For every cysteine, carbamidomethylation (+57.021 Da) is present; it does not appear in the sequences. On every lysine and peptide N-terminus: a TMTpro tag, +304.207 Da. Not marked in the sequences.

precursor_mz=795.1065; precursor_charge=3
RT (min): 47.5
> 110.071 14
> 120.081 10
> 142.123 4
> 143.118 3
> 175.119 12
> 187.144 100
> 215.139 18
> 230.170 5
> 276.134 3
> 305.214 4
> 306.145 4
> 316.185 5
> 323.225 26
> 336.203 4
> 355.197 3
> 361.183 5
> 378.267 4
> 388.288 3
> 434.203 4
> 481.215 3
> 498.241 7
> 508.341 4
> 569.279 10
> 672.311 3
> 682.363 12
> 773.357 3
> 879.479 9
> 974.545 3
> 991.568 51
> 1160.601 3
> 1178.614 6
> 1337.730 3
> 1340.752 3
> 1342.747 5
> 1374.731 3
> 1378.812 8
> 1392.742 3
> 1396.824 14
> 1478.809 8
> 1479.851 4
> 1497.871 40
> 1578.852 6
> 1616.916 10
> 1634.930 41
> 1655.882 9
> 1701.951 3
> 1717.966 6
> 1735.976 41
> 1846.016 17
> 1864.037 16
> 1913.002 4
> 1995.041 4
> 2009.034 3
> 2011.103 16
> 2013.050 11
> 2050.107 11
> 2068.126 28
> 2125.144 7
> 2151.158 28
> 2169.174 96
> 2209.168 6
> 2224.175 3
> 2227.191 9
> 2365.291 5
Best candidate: TITGFQTHTTPVLLAHGER
Confidence: fairly confident
Calculated monoisotopic mass: 2382.2980 Da; Bonds covered: 6 of 18; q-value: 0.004; Order not shown by the fragments: T1-T10, P11-L13, G17-E18
Fragment matches: 110.07 [immonium H] | 120.08 [immonium F] | 175.12 [y1] | 305.21 [tag ion] | 361.18 [y3] | 378.27 [a1] | 481.22 [y4-NH3] | 498.24 [y4] | 569.28 [y5] | 682.36 [y6] | 974.55 [y9-NH3] | 991.57 [y9] | 1374.73 [b10-H2O] | 1392.74 [b10] | 1701.95 [b13]

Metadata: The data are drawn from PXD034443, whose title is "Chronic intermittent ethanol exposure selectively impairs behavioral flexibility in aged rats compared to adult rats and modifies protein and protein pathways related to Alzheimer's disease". In terms of species, the sample is from Rattus norvegicus. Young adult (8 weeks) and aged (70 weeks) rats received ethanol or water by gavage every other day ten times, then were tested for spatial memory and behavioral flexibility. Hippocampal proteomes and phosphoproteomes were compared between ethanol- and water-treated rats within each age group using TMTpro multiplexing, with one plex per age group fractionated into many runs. Conditions of this sample: material: hippocampus; time: young adult (8 weeks old at start); tmt mix: ethanol gavage and water gavage rats; fraction: 9. The digestion used trypsin. Data were collected on Q Exactive HF.